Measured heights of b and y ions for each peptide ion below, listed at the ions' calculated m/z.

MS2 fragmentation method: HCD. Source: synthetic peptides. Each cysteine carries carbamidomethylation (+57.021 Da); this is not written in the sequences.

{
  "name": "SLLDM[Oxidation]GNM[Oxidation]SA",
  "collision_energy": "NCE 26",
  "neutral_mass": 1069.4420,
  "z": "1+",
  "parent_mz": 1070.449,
  "moz": [201.123, 314.207, 324.122, 429.234, 438.165, 495.187, 576.270, 633.291, 642.222, 747.334, 757.249, 870.333, 894.370, 981.402],
  "RelativeIntensity": [11, 6, 22, 25, 26, 41, 41, 26, 84, 49, 100, 78, 88, 34],
  "ann": ["b2", "b3", "y3", "b4", "y4", "y5", "b5", "b6", "y6", "b7", "y7", "y8", "b8", "b9"]
}

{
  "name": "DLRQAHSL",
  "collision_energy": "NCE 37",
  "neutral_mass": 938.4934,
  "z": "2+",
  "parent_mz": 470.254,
  "moz": [110.071, 132.102, 219.134, 229.118, 257.143, 356.193, 361.191, 385.219, 404.707, 412.741, 513.278, 584.315, 711.390, 721.374, 808.406],
  "RelativeIntensity": [100, 13, 16, 3, 1, 9, 17, 15, 17, 2, 25, 77, 3, 11, 1],
  "ann": ["imm. H", "y1", "y2", "b2", "b4 2+", "y3", "b6 2+", "b3", "b7 2+", "y7 2+", "b4", "b5", "y6", "b6", "b7"]
}

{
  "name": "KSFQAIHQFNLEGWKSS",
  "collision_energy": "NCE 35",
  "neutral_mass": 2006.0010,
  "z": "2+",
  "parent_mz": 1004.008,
  "moz": [193.082, 216.134, 321.177, 363.203, 470.754, 507.256, 544.288, 562.298, 564.278, 601.309, 657.851, 675.382, 693.320, 722.373, 750.883, 806.404, 812.441, 920.447, 939.960, 940.500, 1087.568, 1201.611, 1314.695, 1332.633, 1443.738],
  "RelativeIntensity": [7, 22, 100, 11, 26, 7, 19, 26, 30, 59, 19, 44, 11, 11, 19, 11, 78, 11, 7, 37, 15, 19, 15, 19, 7],
  "ann": ["y2", "b2", "y3", "b3", "b8 2+", "y4", "b9 2+", "b5", "y5", "b10 2+", "b11 2+", "b6", "y6", "b12 2+", "b13 2+", "y7", "b7", "y8", "y16 2+", "b8", "b9", "b10", "b11", "y11", "b12"]
}

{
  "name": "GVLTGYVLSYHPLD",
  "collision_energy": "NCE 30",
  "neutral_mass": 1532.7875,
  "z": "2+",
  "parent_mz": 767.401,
  "moz": [157.097, 270.181, 344.182, 371.229, 481.241, 591.314, 644.304, 731.336, 844.420, 943.488, 1106.552, 1163.573, 1264.621, 1377.705],
  "RelativeIntensity": [61, 68, 80, 50, 61, 17, 21, 100, 100, 81, 26, 75, 50, 18],
  "ann": ["b2", "b3", "y3", "b4", "y4", "b6", "y5", "y6", "y7", "y8", "y9", "y10", "y11", "y12"]
}

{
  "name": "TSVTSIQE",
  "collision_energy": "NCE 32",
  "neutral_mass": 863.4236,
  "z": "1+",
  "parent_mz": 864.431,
  "moz": [189.087, 276.119, 288.155, 389.203, 476.235, 577.283, 589.319],
  "RelativeIntensity": [32, 100, 51, 73, 25, 10, 11],
  "ann": ["b2", "y2", "b3", "y3", "y4", "y5", "b6"]
}

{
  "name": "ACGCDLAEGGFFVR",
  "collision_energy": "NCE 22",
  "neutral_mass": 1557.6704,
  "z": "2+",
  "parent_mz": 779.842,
  "moz": [175.119, 232.075, 274.187, 289.096, 421.256, 449.127, 564.154, 568.324, 625.346, 635.798, 664.309, 677.238, 682.367, 744.324, 748.275, 811.410, 877.318, 882.447, 934.339, 991.361, 995.531, 1110.558, 1138.429, 1270.589, 1285.498, 1327.610, 1384.566],
  "RelativeIntensity": [20, 45, 12, 10, 21, 15, 21, 9, 15, 3, 16, 40, 81, 28, 32, 79, 28, 100, 6, 4, 30, 30, 9, 11, 5, 61, 8],
  "ann": ["y1", "b2", "y2", "b3", "y3", "b4", "b5", "y4", "y5", "y11 2+", "y12 2+", "b6", "y6", "y13 2+", "b7", "y7", "b8", "y8", "b9", "b10", "y9", "y10", "b11", "y11", "b12", "y12", "b13"]
}

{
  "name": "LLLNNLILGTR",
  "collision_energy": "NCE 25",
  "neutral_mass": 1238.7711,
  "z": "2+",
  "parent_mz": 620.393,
  "moz": [175.119, 227.175, 276.167, 333.188, 340.259, 446.272, 450.767, 454.302, 507.309, 559.356, 563.851, 568.345, 672.440, 681.429, 786.483, 794.513, 900.526, 907.598, 1013.610, 1126.694],
  "RelativeIntensity": [7, 86, 5, 42, 15, 54, 1, 8, 46, 59, 15, 14, 22, 15, 36, 10, 76, 5, 100, 4],
  "ann": ["y1", "b2", "y2", "y3", "b3", "y4", "y8 2+", "b4", "y9 2+", "y5", "y10 2+", "b5", "y6", "b6", "y7", "b7", "y8", "b8", "y9", "y10"]
}